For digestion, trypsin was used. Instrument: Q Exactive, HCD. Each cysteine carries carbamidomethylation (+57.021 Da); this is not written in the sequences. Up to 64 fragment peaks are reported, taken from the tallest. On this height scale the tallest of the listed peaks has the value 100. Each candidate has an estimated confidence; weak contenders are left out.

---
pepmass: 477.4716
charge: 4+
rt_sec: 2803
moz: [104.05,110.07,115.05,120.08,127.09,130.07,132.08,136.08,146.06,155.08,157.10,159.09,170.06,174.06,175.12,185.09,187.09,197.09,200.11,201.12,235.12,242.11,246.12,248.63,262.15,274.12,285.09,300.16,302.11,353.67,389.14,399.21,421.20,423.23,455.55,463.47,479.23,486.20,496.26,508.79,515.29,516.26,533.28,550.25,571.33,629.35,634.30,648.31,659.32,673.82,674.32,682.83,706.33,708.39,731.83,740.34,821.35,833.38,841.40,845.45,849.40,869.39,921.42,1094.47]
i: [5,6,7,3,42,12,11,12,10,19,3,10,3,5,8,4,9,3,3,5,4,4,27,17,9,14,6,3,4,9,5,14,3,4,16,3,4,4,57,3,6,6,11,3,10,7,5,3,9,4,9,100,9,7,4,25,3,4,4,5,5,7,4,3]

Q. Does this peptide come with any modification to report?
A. The answer is yes: oxidation to kynurenine on W10.

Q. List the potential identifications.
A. GPSWDPFRDW[Trp->Kynurenin]YPHSR
Assignment confidence: 0.90

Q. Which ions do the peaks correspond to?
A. 175.12 = y1; 262.15 = y2; 399.21 = y3; 200.11 = y3++; 496.26 = y4; 248.63 = y4++; 659.32 = y5; 849.40 = y6; 634.30 = y9++; 682.83 = y10++; 455.55 = y10+++; 740.34 = y11++; 833.38 = y12++; 155.08 = b2; 242.11 = b3; 479.23 = y4-NH3; 673.82 = y10-H2O++; 674.32 = y10-NH3++; 731.83 = y11-NH3++; 127.09 = a2; 157.10 = int. PS-CO; 185.09 = int. PS; 235.12 = int. PH; 246.12 = int. SW-CO; 274.12 = int. SW; 302.11 = int. WD; 389.14 = int. SWD; 486.20 = int. PSWD; 516.26 = int. DPFR; 706.33 = int. PFRDW[Trp->Kynurenin]; 869.39 = int. PFRDW[Trp->Kynurenin]Y; 110.07 = Imm-H; 120.08 = Imm-F; 136.08 = Imm-Y; 159.09 = Imm-W

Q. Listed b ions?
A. b2 and b3.

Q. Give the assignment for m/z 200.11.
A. Peak at m/z 200.11, assigned y3++: the last 3 residues (HSR), charge 2+.

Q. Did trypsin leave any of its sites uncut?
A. 1 in total, after R8.

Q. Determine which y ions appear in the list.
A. y1, y2, y3, y4, y5, y6, y9, y10, y11 and y12.